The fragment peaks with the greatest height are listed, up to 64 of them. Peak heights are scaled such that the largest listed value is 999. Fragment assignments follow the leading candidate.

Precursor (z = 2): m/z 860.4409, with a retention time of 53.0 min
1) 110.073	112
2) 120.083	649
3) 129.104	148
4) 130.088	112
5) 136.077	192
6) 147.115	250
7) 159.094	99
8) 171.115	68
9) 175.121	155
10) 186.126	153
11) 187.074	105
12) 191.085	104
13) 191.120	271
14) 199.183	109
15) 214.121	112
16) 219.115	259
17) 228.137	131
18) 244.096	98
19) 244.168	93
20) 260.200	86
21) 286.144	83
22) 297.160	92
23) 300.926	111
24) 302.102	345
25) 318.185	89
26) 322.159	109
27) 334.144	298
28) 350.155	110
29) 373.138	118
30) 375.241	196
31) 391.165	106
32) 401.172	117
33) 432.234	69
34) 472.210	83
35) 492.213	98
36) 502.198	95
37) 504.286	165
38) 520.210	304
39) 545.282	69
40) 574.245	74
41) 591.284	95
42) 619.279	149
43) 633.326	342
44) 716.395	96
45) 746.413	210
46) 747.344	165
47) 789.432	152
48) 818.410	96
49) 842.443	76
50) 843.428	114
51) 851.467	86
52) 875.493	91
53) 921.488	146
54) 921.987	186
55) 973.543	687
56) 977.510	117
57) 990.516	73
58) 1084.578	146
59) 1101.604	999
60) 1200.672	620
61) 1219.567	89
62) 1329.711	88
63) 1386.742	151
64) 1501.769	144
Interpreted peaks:
120.083  imm. F
175.121  y1
187.074  AD internal
191.120  a2
219.115  b2
228.137  VQ internal
244.096  ADG internal
286.144  GEV internal
302.102  DGE internal
334.144  b3
373.138  ADGE internal
375.241  y3
391.165  b4
401.172  DGEV internal
492.213  a5
502.198  b5-H2O
504.286  y4
520.210  b5
591.284  a6
619.279  b6
633.326  y5
746.413  y6
747.344  b7
842.443  y7-H2O
843.428  y7-NH3
973.543  y8
1084.578  y9-NH3
1101.604  y9
1200.672  y10
1329.711  y11
1386.742  y12
1501.769  y13
Candidate: FADGEVQINIEESIR [99%]
Modifications: none
Molecular formula: C74H118N20O27
Backbone bonds with an ion: 11 of 14
Measured neutral mass: 1718.867 Da
Residues the ladder does not order: F1-A2, I8-N9, S13-I14

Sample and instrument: Sample conditions: material: bacterial cells; medium: meat simulation medium; time: exponential growth phase. The protease here was trypsin. Mass spectrometer Q Exactive HF-X, fragmentation HCD.